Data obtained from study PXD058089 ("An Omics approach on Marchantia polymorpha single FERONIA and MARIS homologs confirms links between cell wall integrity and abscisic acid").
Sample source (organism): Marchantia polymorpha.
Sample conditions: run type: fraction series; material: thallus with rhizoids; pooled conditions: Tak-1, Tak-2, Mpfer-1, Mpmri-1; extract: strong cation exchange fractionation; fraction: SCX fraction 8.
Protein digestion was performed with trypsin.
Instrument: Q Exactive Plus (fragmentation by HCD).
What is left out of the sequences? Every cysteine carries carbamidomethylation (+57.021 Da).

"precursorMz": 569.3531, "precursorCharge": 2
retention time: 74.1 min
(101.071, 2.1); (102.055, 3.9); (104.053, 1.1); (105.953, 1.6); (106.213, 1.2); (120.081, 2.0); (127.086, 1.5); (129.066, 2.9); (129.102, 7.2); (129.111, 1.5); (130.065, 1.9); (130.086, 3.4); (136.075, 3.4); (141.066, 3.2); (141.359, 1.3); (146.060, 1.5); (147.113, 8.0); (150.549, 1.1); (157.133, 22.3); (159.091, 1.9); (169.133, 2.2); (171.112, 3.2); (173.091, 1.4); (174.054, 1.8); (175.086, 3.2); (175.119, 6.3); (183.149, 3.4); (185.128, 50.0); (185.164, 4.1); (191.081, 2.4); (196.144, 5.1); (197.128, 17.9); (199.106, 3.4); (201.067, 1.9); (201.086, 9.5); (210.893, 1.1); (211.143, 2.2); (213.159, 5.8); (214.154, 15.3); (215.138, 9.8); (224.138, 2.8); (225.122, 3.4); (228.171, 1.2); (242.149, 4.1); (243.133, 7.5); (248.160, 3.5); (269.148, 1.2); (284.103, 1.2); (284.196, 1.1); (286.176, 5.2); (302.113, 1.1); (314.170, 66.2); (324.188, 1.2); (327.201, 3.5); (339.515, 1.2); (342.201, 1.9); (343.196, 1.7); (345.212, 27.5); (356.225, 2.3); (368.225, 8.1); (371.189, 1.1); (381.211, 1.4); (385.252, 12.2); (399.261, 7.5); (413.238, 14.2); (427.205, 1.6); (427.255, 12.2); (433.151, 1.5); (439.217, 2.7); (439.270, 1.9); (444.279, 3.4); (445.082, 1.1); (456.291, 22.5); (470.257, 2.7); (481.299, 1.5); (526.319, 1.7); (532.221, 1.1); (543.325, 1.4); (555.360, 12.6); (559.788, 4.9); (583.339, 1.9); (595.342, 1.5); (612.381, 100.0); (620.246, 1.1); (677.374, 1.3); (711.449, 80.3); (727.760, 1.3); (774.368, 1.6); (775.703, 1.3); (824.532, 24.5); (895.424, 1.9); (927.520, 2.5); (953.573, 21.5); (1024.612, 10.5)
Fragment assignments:
* 175.119 = y1 +R
* 385.252 = y3 +PI
* 456.291 = y4 +A
* 555.360 = y5 +V
* 612.381 = y6 +G
* 711.449 = y7 +V
* 356.225 = y7^2
* 824.532 = y8 +I
* 953.573 = y9 +E
* 1024.612 = y10 +A
* 185.128 = b2 +IA
* 314.170 = b3 +E
* 427.255 = b4 +I
* 526.319 = b5 +V
* 583.339 = b6 +G
* 368.225 = y3-NH3
* 157.133 = a2
* 286.176 = a3
* 399.261 = a4
* 171.112 = int VA
* 173.091 = int AE-CO
* 183.149 = int PI-CO
* 185.164 = int IV-CO
* 201.086 = int AE
* 211.143 = int PI
* 213.159 = int IV
* 215.138 = int EI-CO
* 225.122 = int EI-H2O
* 243.133 = int EI
* 324.188 = int EIV-H2O
* 327.201 = int VGVA
* 342.201 = int EIV
* 413.238 = int AEIV
* 102.055 = imm(E)
Top hit: IAEIVGVAPIR
Posterior probability: 99%
Mods: none | Chemical formula: C52H92N14O14 | Monoisotopic mass: 1136.6917 Da | Precursor error: -0.1 ppm | Explained intensity: 74% | Backbone bonds with an ion: 9 of 10 | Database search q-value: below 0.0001 | Order not fixed by the main ion series: P9-I10